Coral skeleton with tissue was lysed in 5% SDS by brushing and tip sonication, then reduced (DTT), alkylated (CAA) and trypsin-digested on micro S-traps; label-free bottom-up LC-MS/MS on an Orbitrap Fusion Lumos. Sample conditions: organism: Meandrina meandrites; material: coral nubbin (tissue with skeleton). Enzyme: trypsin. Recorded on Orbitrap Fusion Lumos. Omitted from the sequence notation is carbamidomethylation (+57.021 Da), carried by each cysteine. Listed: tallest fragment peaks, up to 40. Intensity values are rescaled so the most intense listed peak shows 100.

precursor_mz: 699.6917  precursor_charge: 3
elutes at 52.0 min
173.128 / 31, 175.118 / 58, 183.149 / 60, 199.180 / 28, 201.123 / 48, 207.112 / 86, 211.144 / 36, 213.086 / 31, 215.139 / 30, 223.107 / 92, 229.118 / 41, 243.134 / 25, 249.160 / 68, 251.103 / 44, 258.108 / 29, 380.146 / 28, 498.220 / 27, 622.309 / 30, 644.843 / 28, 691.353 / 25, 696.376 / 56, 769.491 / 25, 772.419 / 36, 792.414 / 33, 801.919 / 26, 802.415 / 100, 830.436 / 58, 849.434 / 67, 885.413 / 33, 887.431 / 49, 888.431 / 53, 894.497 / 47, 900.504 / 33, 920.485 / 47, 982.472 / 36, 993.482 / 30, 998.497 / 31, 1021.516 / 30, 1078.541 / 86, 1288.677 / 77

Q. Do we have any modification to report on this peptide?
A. None to report.

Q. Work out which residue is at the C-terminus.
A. Arginine, i.e. R.

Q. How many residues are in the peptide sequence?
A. Its length is 18 residues.

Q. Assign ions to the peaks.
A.
| m/z | ion |
|---|---|
| 175.118 | y_1 |
| 249.160 | a_2 |
| 622.309 | y_4 |
| 644.843 | y_12++ |
| 792.414 | y_6 |
| 849.434 | y_7 |
| 888.431 | b_16++ |
| 1021.516 | y_9 |
| 1078.541 | y_10 |
| 1288.677 | y_12 |

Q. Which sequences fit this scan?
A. {"YLQEFQPLGTAGGIYHFR": "99%"}

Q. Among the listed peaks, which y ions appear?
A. y1, y4, y6, y7, y9, y10 and y12.

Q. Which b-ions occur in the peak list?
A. b16.

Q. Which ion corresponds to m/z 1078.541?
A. For m/z 1078.541, the assignment is y_10: the last 10 residues (GTAGGIYHFR), charge 1+.